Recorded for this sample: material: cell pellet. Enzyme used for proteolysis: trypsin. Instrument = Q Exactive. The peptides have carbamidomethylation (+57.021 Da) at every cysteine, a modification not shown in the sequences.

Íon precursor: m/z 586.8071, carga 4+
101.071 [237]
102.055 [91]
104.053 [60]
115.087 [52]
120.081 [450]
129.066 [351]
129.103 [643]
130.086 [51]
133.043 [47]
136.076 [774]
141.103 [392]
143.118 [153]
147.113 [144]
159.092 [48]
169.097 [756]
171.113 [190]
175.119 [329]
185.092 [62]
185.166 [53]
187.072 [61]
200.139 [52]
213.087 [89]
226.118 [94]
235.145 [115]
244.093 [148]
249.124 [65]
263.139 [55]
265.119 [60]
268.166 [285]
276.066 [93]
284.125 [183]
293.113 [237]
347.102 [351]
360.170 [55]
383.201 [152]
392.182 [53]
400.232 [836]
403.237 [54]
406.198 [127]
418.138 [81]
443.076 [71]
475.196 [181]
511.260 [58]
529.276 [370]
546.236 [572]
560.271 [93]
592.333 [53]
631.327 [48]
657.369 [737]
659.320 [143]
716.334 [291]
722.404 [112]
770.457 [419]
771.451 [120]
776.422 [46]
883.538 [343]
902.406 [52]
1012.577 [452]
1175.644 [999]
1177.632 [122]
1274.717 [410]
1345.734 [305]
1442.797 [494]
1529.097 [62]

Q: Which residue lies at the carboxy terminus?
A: Arginine (R).

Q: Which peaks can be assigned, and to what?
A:
175.12 → y1
400.23 → y3
529.28 → y4
657.37 → y5
770.46 → y6
883.54 → y7
1012.58 → y8
1175.64 → y9
1274.72 → y10
1345.73 → y11
1442.80 → y12
200.14 → b2
360.17 → b3
475.20 → b4
546.24 → b5
659.32 → b6
716.33 → b7
902.41 → b9
383.20 → y3-17
511.26 → y4-18
631.33 → a6
129.07 → GA internal
141.10 → PA-28 internal
143.12 → LG-28 internal
169.10 → PA internal
171.11 → LG internal
185.09 → DP-28 internal
187.07 → DA internal
213.09 → DP internal
226.12 → PQ internal
235.15 → VY-28 internal
244.09 → GAD internal
263.14 → VY internal
265.12 → YE-28 internal
268.17 → PAV internal
276.07 → CD internal
284.13 → ADP internal
293.11 → YE internal
347.10 → ACD internal
392.18 → VYE internal
406.20 → YEL internal
418.14 → ACDA internal
560.27 → PAVYE internal
101.07 → immonium Q
102.06 → immonium E
133.04 → immonium C(cam)
136.08 → immonium Y

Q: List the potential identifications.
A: KACDALGADPAVYELLKEPQR (99%)

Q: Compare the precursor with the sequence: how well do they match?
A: Since the calculated m/z is 586.8046, the error works out to +4.3 ppm.

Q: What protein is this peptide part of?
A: Glutamate dehydrogenase (gluD, A0A0B7GUB4, Treponema phagedenis), residues 18 to 38 (other genes whose proteins hold it: 1).

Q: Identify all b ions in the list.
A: b2, b3, b4, b5, b6, b7 and b9.